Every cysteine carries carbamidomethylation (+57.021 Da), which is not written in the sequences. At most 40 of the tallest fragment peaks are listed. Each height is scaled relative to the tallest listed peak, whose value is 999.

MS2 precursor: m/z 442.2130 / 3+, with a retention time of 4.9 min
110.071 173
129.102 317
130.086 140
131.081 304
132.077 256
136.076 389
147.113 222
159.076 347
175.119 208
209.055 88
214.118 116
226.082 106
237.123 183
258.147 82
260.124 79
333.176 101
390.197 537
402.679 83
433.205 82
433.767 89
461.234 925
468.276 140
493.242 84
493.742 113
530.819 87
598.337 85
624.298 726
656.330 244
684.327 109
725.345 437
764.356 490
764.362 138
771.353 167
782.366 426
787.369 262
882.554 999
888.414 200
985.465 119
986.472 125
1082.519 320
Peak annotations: 175.12 y1, 656.33 y6, 787.37 y7, 888.41 y8, 985.47 y9, 493.24 y9(2+), 1082.52 y10, 226.08 b2-17, 110.07 imm. H, 986.47 y9 iso1
Interpretation: NQPPTMGMGHVR
Reliability: very strong, 99%
Lower-ranked matches: nothing close
Mods: none
Mass error: -0.3 ppm
Matched intensity: 18%
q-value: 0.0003
Observed mass: 1323.617 Da
Order not shown by the fragments: N1-Q2, G7-V11

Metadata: Experimental condition: material: cells. Proteolytic enzyme: trypsin. The experiment used Orbitrap Fusion Lumos as its mass spectrometer.